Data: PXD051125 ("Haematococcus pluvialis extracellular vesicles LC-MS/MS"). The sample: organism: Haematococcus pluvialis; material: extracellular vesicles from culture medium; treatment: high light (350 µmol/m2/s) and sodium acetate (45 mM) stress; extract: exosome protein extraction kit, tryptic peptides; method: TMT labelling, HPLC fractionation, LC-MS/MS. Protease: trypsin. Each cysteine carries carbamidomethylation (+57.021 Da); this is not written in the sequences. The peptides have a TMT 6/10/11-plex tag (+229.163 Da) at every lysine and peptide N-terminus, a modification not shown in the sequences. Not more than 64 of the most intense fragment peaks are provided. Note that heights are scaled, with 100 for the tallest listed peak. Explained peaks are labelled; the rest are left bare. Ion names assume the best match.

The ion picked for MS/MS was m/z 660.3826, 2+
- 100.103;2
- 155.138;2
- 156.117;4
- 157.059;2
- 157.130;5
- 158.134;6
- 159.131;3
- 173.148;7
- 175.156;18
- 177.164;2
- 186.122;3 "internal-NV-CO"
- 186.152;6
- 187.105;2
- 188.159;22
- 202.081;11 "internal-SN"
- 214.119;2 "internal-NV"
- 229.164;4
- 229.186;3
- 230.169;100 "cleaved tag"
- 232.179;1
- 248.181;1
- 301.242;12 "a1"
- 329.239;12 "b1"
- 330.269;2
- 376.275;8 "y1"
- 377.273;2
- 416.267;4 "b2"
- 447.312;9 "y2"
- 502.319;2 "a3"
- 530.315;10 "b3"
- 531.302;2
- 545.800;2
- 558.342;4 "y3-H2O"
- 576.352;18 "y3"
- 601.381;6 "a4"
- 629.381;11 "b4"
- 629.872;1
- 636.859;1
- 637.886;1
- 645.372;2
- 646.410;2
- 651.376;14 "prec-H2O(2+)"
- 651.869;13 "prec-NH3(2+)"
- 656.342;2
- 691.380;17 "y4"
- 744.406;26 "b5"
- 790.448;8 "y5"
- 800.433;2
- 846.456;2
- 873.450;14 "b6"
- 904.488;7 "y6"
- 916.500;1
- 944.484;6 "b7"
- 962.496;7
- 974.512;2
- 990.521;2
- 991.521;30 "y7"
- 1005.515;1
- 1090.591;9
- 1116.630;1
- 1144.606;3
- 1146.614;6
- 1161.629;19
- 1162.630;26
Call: VSNVDEAK [0.99]
Chemical formula: C51[13C]8H100N12[15N]2O19; Calculated monoisotopic mass: 1318.7498 Da; Matched intensity: 65%; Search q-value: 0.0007; Stretches of unproven order: none